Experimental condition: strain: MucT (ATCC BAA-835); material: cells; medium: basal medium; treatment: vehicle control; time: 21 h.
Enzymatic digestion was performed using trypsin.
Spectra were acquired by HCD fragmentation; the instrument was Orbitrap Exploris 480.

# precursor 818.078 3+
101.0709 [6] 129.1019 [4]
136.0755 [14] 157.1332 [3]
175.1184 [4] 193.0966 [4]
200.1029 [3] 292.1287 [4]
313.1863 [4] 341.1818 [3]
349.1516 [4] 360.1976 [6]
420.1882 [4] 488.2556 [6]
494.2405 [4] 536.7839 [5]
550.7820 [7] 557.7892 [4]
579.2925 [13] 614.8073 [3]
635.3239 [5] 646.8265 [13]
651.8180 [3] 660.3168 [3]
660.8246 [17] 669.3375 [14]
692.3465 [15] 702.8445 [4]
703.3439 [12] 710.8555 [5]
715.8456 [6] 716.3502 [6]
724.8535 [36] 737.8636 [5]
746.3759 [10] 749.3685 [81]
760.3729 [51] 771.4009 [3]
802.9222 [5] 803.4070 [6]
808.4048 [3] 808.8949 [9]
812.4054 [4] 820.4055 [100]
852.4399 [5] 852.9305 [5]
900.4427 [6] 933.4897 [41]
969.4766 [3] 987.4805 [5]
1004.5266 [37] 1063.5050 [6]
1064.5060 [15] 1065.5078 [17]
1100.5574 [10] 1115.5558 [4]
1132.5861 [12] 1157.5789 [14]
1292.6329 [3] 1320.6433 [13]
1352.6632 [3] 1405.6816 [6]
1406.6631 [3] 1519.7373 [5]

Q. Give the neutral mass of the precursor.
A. 2451.212 Da, from (m/z − 1.00728) × 3.

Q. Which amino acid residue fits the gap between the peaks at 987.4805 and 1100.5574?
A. The gap is 113.0769, which matches leucine or isoleucine (L/I), residue mass 113.0841.

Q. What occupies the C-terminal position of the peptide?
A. Arginine (R)

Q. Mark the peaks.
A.
* 175.12 = y_1
* 360.20 = y_3
* 488.26 = y_4
* 635.32 = y_5
* 692.35 = y_6
* 749.37 = y_7
* 820.41 = y_8
* 933.49 = y_9
* 1004.53 = y_10
* 1132.59 = y_11
* 1352.66 = y_13
* 771.40 = b_6
* 900.44 = b_7
* 987.48 = b_8
* 494.24 = b_8(2+)
* 1100.56 = b_9
* 550.78 = b_9(2+)
* 1157.58 = b_10
* 579.29 = b_10(2+)
* 1320.64 = b_11
* 660.82 = b_11(2+)
* 724.85 = b_12(2+)
* 1519.74 = b_13
* 760.37 = b_13(2+)
* 852.44 = b_15(2+)
* 1115.56 = y_11-17
* 651.82 = b_11-18(2+)
* 715.85 = b_12-18(2+)
* 808.40 = b_14-17(2+)
* 812.41 = prec-17(3+)
* 200.10 = int. QA
* 292.13 = int. YQ
* 313.19 = int. QAI
* 349.15 = int. GYQ
* 420.19 = int. GYQA
* 101.07 = imm. Q
* 136.08 = imm. Y
* 716.35 = b_12-18(2+) isotope

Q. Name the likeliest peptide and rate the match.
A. KIDREEESLGYQAIAGGFQGQR
P(correct): 99%

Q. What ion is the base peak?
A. m/z 820.4055 is y_8: the last 8 residues (AGGFQGQR), charge 1+.

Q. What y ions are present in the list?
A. y1, y3, y4, y5, y6, y7, y8, y9, y10, y11 and y13.